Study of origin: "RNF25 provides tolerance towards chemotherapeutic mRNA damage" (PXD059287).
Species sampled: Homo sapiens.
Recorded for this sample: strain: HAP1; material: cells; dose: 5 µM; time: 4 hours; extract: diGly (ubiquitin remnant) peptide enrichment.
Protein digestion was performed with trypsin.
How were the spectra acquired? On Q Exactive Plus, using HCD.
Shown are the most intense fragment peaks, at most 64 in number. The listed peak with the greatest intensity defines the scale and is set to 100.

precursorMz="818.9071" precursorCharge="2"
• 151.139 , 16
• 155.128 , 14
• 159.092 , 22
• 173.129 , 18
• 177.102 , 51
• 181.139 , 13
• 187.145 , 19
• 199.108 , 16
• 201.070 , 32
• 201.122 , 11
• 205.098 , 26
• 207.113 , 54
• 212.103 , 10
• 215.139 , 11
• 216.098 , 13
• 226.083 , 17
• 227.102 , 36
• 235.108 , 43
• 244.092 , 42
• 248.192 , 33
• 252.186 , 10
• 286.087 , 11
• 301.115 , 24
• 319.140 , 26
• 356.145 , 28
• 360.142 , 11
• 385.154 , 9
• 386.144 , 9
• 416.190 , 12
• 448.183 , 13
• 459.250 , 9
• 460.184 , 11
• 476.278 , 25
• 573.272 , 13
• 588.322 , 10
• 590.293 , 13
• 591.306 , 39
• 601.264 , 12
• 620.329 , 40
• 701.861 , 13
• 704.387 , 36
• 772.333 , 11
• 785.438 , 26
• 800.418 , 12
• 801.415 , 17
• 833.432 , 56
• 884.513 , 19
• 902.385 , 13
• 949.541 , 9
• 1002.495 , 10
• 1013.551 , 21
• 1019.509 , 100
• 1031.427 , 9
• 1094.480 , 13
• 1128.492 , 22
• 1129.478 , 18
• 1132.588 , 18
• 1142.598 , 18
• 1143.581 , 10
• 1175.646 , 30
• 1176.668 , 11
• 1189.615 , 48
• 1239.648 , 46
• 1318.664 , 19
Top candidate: GFNEGLWEIDNNPK[Label:2H(4)]
Match probability: 90%
Precursor mass error: +10.1 ppm
Matched intensity: 41%
Measured neutral mass: 1635.800 Da
Fragment assignments:
y1: 151.139
imm. W: 159.092
a2: 177.102
b2: 205.098
y2: 248.192
internal NEG: 301.115
b3: 319.140
b4: 448.183
y4-NH3: 459.250
y4: 476.278
y5: 591.306
b6-NH3: 601.264
y6: 704.387
y7: 833.432
y8-NH3: 1002.495
y8: 1019.509
y9: 1132.588
y10: 1189.615
y11: 1318.664